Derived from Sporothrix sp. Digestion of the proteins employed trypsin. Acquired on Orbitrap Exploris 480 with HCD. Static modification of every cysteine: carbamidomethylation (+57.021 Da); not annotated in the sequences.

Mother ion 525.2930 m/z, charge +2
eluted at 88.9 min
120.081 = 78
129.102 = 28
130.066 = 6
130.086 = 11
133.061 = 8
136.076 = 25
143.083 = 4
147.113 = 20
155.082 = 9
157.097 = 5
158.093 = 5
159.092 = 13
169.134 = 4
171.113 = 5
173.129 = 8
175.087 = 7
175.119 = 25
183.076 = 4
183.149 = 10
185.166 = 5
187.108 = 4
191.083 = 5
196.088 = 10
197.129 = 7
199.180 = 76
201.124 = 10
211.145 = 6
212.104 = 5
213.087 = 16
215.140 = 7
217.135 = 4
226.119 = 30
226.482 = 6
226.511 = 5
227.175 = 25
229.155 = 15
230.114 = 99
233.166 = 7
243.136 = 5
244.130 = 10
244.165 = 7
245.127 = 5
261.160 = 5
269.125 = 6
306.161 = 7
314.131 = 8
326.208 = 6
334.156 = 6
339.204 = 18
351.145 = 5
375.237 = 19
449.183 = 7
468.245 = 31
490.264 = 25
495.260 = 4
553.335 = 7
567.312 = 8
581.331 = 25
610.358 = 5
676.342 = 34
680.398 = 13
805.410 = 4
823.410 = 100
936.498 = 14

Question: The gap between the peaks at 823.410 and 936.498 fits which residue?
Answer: Gap: 113.088 | Match: leucine or isoleucine (L/I) | Residue mass: 113.084

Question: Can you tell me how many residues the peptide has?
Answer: It contains 8 residues.

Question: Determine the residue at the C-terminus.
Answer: That is arginine (R).

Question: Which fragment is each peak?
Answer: 175.119: y1 +R; 375.237: y3 +LS; 490.264: y4 +D; 676.342: y5 +W; 823.410: y6 +F; 936.498: y7 +I; 227.175: b2 +II; 158.093: y1-NH3; 245.127: y2-NH3; 805.410: y6-H2O; 199.180: a2; 173.129: int(LS-CO); 201.124: int(LS); 233.166: int(IF-CO); 261.160: int(IF); 306.161: int(FW-CO); 334.156: int(FW); 449.183: int(FWD); 120.081: imm F; 159.092: imm W

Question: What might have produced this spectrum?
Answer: IIFWDLSR, confident, 99%

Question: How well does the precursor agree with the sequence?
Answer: Calculated m/z: 525.2926; error: +0.8 ppm.

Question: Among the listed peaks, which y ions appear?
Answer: y1, y3, y4, y5, y6 and y7.

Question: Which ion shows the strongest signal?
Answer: m/z 823.410 is due to y6, that is, the last 6 residues (FWDLSR), charge 1+.